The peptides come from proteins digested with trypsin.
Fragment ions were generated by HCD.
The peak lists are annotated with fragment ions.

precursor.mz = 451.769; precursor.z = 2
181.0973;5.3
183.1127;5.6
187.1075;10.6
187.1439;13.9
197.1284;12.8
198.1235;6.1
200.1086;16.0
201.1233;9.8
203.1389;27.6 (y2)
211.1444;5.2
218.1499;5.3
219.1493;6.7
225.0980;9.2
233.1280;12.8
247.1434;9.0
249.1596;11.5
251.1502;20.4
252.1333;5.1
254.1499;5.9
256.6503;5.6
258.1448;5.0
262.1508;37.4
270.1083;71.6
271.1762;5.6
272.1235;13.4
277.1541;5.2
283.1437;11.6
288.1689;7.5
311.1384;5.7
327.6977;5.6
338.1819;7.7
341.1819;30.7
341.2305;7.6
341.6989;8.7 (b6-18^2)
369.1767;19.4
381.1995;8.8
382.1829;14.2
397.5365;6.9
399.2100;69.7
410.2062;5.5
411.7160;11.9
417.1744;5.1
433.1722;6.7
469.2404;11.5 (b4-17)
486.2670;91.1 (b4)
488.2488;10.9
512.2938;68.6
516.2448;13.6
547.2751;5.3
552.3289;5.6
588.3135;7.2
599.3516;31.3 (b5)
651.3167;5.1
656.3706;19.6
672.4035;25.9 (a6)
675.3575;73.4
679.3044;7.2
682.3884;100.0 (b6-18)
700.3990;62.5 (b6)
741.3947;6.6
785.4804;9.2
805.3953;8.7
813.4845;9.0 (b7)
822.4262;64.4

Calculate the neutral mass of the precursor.
The expression (m/z − 1.00728) × 2 evaluates to 901.523 Da.

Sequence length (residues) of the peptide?
8 residues.

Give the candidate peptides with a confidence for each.
RTIDLTLA - 0.95

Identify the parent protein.
Ribonuclease R (rnr, Q8KF23), residues 713 to 720.

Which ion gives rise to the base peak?
At m/z 682.3884 the ion is b6-18, which denotes the first 6 residues (RTIDLT), charge 1+ after loss of water.